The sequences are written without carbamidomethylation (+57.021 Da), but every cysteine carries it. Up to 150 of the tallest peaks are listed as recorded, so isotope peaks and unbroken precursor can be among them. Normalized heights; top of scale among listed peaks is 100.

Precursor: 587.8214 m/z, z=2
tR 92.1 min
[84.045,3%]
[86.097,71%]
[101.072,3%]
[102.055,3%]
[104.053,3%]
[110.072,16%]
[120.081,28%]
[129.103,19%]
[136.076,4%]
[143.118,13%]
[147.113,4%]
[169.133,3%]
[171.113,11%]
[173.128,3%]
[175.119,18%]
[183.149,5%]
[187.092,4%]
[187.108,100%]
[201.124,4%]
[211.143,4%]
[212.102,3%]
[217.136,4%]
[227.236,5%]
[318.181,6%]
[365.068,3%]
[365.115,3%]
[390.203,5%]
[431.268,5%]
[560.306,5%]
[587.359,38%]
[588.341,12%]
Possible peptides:
#1 AVFLEVTDLPA - 0.99
Modified residues: none
Formula: C55H87N11O17
Calculated monoisotopic mass: 1173.6281 Da
Share of listed intensity explained: 65%
Cleavages seen: 5 of 10
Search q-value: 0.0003
Protein: ABC1 domain protein (MXAN_0725, Q1DED0)
Position in protein: 424-434
Species: Myxococcus xanthus
Interpreted peaks: Imm-E-H2O = 84.045; Imm-L/I = 86.097; Imm-E = 102.055; Imm-F = 120.081; a2 = 143.118; b2 = 171.113; VT-CO internal = 173.128; LP-CO internal = 183.149; y2 = 187.108; VT internal = 201.124; LP internal = 211.143; b3 = 318.181; FLE internal = 390.203; b4 = 431.268; b5 = 560.306

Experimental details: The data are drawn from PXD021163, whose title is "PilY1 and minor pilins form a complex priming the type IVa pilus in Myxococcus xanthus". The sample under study is from Myxococcus xanthus DK 1622. Experimental condition: strain: DK1622 derivative. Protease used: trypsin. MS/MS acquired on Q Exactive.